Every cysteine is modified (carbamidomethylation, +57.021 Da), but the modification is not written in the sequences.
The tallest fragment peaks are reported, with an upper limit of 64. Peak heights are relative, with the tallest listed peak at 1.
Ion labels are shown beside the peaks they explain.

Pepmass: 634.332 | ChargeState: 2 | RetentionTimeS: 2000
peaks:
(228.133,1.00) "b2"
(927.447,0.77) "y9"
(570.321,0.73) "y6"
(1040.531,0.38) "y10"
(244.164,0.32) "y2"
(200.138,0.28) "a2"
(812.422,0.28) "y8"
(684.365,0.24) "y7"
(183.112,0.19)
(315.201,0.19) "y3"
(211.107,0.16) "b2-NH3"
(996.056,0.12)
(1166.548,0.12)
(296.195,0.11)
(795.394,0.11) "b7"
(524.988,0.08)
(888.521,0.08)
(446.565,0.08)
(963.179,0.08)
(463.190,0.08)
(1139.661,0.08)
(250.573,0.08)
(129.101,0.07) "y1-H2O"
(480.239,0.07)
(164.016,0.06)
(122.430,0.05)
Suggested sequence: LNIDQNPGTAPK (0.99)
Chemical formula: C54H90N16O19
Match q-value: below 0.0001
Residues whose order the peaks leave open: L1-N2, G8-T9, P11-K12

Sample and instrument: The digestion used trypsin. Fragmentation was carried out by HCD, with Orbitrap Fusion Lumos as the instrument.